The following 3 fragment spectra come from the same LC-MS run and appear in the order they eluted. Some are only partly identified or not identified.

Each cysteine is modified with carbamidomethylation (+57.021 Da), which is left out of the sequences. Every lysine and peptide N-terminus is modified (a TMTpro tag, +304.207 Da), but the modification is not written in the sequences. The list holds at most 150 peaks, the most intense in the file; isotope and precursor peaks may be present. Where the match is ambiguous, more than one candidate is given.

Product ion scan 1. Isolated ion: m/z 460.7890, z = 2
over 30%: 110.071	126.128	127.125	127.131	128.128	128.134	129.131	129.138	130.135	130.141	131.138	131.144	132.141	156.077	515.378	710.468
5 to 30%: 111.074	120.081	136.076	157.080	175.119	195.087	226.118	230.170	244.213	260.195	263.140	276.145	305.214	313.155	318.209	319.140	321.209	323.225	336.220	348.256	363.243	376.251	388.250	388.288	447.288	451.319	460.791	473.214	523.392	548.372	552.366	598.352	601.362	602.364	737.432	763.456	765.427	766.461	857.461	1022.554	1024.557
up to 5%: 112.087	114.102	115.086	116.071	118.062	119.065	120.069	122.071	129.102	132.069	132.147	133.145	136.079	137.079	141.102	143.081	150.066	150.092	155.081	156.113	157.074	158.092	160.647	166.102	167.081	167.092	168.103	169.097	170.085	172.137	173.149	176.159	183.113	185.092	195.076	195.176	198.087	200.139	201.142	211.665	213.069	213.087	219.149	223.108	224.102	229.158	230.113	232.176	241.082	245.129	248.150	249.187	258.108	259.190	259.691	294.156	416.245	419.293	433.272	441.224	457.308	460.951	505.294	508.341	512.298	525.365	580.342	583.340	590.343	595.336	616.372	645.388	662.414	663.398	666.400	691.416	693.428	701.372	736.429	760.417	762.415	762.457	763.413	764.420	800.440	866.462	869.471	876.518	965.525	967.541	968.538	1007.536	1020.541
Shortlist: unidentified

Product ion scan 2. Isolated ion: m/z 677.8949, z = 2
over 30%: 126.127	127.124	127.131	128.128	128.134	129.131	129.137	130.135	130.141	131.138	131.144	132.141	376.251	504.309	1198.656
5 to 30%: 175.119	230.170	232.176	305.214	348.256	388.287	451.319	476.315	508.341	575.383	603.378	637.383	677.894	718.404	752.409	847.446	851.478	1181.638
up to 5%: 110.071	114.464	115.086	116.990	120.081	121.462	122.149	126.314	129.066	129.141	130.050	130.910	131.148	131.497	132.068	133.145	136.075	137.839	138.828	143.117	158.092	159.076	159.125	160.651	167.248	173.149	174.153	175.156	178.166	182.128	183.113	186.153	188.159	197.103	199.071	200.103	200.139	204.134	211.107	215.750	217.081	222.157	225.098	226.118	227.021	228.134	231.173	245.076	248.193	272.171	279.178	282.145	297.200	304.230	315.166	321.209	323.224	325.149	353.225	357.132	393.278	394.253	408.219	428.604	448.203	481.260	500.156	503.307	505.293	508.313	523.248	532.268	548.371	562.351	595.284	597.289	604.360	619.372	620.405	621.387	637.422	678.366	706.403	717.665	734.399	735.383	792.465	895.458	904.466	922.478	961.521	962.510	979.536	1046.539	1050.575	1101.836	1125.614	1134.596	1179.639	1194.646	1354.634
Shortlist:
#1 ALDGGEGK (confidence 45%)
Matched peaks:
126.127,reporter ion
127.124,reporter ion
127.131,reporter ion
128.128,reporter ion
128.134,reporter ion
129.131,reporter ion
129.137,reporter ion
129.141,reporter ion
130.135,reporter ion
130.141,reporter ion
131.138,reporter ion
131.144,reporter ion
131.148,reporter ion
132.141,reporter ion
133.145,reporter ion
305.214,tag ion
348.256,a1
376.251,b1
451.319,y1
508.341,y2
604.360,b3
619.372,y3-H2O
637.383,y3
677.894,prec²⁺
718.404,b5
734.399,y5-NH3
847.446,b6
904.466,b7
961.521,y7-H2O
962.510,y7-NH3
979.536,y7

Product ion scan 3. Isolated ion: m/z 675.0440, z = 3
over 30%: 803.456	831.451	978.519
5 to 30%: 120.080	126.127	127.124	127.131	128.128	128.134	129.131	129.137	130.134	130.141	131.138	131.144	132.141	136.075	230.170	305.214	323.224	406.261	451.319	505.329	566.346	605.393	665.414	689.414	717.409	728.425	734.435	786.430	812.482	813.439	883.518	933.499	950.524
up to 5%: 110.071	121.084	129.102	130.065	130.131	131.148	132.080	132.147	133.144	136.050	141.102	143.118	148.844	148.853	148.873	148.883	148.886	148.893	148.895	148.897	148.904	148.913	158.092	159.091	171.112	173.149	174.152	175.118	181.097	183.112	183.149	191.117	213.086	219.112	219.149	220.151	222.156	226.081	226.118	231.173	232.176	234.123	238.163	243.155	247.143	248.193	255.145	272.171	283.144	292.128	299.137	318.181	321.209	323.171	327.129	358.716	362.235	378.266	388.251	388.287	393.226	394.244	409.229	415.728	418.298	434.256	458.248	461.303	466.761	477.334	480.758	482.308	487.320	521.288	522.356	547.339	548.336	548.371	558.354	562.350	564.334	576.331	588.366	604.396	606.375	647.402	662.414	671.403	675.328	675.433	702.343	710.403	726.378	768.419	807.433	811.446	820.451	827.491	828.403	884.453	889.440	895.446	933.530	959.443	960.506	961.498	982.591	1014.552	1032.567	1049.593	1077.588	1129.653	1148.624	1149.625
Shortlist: no confident match

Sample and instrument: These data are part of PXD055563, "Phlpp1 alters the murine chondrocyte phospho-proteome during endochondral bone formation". Taxon: Mus musculus. Sample details: material: chondrocytes; extract: total protein (unenriched); fraction: 09. Protease for the digest: trypsin. The data come from Orbitrap Fusion Lumos.